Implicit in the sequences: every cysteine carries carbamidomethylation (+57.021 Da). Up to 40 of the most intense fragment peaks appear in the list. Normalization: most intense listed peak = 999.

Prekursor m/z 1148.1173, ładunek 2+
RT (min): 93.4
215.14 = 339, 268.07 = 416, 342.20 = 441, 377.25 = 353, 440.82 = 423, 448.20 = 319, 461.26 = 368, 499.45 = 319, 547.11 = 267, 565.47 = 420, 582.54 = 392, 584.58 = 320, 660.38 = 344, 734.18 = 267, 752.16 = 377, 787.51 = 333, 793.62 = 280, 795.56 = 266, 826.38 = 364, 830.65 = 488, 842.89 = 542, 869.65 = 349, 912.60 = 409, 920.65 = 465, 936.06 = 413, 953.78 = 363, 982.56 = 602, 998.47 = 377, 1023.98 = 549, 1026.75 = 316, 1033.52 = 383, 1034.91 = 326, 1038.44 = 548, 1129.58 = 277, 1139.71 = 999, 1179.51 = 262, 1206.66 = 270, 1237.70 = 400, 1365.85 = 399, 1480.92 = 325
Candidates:
#1 VQNFINVDKAFVQFAGLTAGR	90%
Mods: none; Molecular formula: C105H163N29O29; Theoretical neutral mass: 2294.2172 Da; Bond coverage: 7 of 20; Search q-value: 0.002; Protein's organism: Methylorubrum extorquens; Precursor neutral mass: 2294.220 Da; Residues the ladder does not order: V1-Q2, F4-V7, F11-V12, Q13-R21
Ions assigned:
215.14 = 339 = ?, 268.07 = 416 = ?, 342.20 = 441 = b3, 377.25 = 353 = ?, 440.82 = 423 = ?, 448.20 = 319 = ?, 461.26 = 368 = ?, 499.45 = 319 = ?, 547.11 = 267 = ?, 565.47 = 420 = b10^2, 582.54 = 392 = ?, 584.58 = 320 = ?, 660.38 = 344 = ?, 734.18 = 267 = ?, 752.16 = 377 = ?, 787.51 = 333 = ?, 793.62 = 280 = ?, 795.56 = 266 = ?, 826.38 = 364 = ?, 830.65 = 488 = ?, 842.89 = 542 = ?, 869.65 = 349 = ?, 912.60 = 409 = b8-H2O, 920.65 = 465 = y9, 936.06 = 413 = ?, 953.78 = 363 = ?, 982.56 = 602 = ?, 998.47 = 377 = ?, 1023.98 = 549 = ?, 1026.75 = 316 = ?, 1033.52 = 383 = ?, 1034.91 = 326 = y19^2, 1038.44 = 548 = ?, 1129.58 = 277 = b10, 1139.71 = 999 = ?, 1179.51 = 262 = ?, 1206.66 = 270 = ?, 1237.70 = 400 = y12, 1365.85 = 399 = y13, 1480.92 = 325 = y14

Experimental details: The sample derives from Methylorubrum extorquens PA1. Sample conditions: strain: PA1; material: bacterial cells. The peptides result from digestion with trypsin. The measurements used Orbitrap Fusion as the mass spectrometer and HCD for fragmentation. Fragment masses are of low resolution, good to about 0.5 m/z.